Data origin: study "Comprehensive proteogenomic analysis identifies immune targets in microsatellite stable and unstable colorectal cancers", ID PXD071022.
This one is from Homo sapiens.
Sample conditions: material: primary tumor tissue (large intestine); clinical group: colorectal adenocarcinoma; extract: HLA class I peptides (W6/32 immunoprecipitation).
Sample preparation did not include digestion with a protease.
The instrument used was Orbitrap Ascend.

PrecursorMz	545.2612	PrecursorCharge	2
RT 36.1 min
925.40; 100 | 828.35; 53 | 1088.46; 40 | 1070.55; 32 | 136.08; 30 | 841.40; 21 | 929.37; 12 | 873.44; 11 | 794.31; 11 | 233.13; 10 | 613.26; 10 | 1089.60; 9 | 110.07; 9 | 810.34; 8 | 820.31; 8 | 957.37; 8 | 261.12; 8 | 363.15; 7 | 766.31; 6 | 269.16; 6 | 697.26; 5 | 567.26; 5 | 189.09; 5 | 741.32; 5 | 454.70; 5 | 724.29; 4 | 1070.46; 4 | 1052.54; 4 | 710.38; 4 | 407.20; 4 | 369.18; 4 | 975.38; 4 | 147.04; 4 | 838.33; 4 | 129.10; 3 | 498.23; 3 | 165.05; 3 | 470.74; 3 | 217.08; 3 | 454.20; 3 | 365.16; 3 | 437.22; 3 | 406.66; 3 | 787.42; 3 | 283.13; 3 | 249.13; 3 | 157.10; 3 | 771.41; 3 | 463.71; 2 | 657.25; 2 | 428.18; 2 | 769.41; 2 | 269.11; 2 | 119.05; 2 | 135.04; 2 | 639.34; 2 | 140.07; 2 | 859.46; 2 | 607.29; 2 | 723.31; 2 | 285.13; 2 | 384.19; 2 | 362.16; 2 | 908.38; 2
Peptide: SEYARPHVM - 99%
Mods: none; Formula: C47H72N14O14S; Error: +0.5 ppm; Matched intensity: 18%; Backbone bonds with an ion: 6 of 8; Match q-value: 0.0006
Peaks accounted for:
| m/z | ion |
|---|---|
| 110.07 | Imm-H |
| 136.08 | Imm-Y |
| 189.09 | a2 |
| 217.08 | b2 |
| 249.13 | y2 |
| 437.22 | y7^2 |
| 470.74 | b8^2 |
| 607.29 | b5 |
| 639.34 | y5 |
| 710.38 | y6 |
| 841.40 | b7 |
| 873.44 | y7 |